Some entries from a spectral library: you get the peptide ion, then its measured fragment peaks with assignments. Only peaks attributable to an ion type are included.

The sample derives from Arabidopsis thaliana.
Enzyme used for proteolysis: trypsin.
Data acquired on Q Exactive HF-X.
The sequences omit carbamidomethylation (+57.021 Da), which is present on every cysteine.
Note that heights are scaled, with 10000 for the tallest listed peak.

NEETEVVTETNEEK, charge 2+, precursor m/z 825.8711
102.06 1723 (E immonium)
129.10 3160 (y1-H2O)
130.09 980 (y1-NH3)
147.11 2456 (y1)
201.12 878 (internal-VT)
203.10 500 (internal-ET-CO)
213.09 1430 (internal-ET-H2O)
216.10 5613 (a2)
226.08 3548 (b2-H2O)
227.06 1044 (b2-NH3)
229.12 938 (internal-EV)
231.10 1966 (internal-ET)
244.09 10000 (b2)
258.14 868 (y2-H2O)
259.09 614 (internal-EE)
276.16 1129 (y2)
330.17 959 (internal-TEV)
342.13 1706 (internal-EET-H2O)
345.14 614 (a3)
355.12 905 (b3-H2O)
356.11 1229 (b3-NH3)
360.14 952 (internal-EET)
373.13 5755 (b3)
387.19 877 (y3-H2O)
456.17 2145 (b4-H2O)
457.16 1178 (b4-NH3)
474.18 2214 (b4)
519.24 1676 (y4)
585.21 2209 (b5-H2O)
586.20 816 (b5-NH3)
603.22 1190 (b5)
620.29 3797 (y5)
684.28 817 (b6-H2O)
702.29 967 (b6)
731.33 540 (y6-H2O)
749.33 2190 (y6)
832.37 568 (y7-H2O)
850.38 7635 (y7)
949.45 7635 (y8)
1048.52 3713 (y9)
1177.56 1855 (y10)
1278.60 2778 (y11)
1407.64 1279 (y12)
Conf.: 99%

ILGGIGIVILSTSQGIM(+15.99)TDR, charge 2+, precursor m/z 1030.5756
101.07 2844 (Q immonium)
175.12 10000 (y1)
199.18 2650 (a2)
227.18 1990 (b2)
228.13 8617 (internal-LGG)
270.18 1097 (internal-GIV)
284.20 1009 (b3)
285.16 2327 (internal-GGIG)
290.15 1095 (y2)
296.20 1123 (internal-ILS-H2O)
313.22 3003 (a4)
314.21 1791 (internal-ILS)
341.22 6453 (b4)
383.26 1467 (internal-IGIV)
483.33 3848 (a6)
511.33 4138 (b6)
538.23 1192 (y4)
596.42 1823 (a7)
624.41 1844 (b7)
708.34 1768 (y6)
723.48 3314 (b8)
836.39 1046 (y7)
836.56 1053 (b9)
923.43 1720 (y8)
960.47 1447 (y9-CH4SO)
1024.48 1961 (y9)
1047.51 3537 (y10-CH4SO)
1111.50 5723 (y10)
1160.59 3712 (y11-CH4SO)
1224.59 4494 (y11)
1273.67 3942 (y12-CH4SO)
1337.67 4372 (y12)
1372.74 3238 (y13-CH4SO)
1436.75 2881 (y13)
1606.83 1945 (y15)
Conf.: 99%

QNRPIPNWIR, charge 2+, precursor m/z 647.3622
101.07 1858 (a1)
112.09 1312 (R-NH3 immonium)
158.09 1789 (y1-NH3)
159.09 3137 (W immonium)
175.12 10000 (y1)
226.08 803 (b2-NH3)
288.20 814 (y2)
399.21 981 (b3)
495.26 2008 (b8-NH3 2+)
588.32 1038 (y4)
609.34 1220 (b5)
638.36 4756 (prec-H2O 2+)
638.85 4593 (prec-NH3 2+)
685.38 1728 (y5)
820.44 1463 (b7)
895.52 2872 (y7)
1006.50 1203 (b8)
Conf.: 98%

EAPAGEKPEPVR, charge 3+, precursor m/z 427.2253
102.06 2064 (a1)
112.09 1196 (R-NH3 immonium)
158.09 1048 (y1-NH3)
173.09 2798 (a2)
175.12 7215 (y1)
183.08 1369 (b2-H2O)
186.12 1170 (y3 2+)
201.09 623 (b2)
226.12 1187 (internal-PAG)
240.13 1804 (internal-APA)
274.19 652 (y2)
280.13 801 (b3-H2O)
299.17 1257 (y5 2+)
355.16 1215 (internal-PAGE)
360.53 5158 (y10 3+)
363.22 955 (y6 2+)
371.24 3920 (y3)
419.22 722 (y7-NH3 2+)
456.25 3117 (y8 2+)
483.25 670 (y4-NH3)
491.77 7314 (y9 2+)
500.28 619 (y4)
540.29 2335 (y10 2+)
597.34 10000 (y5)
725.42 691 (y6)
911.50 748 (y8)
Conf.: 99%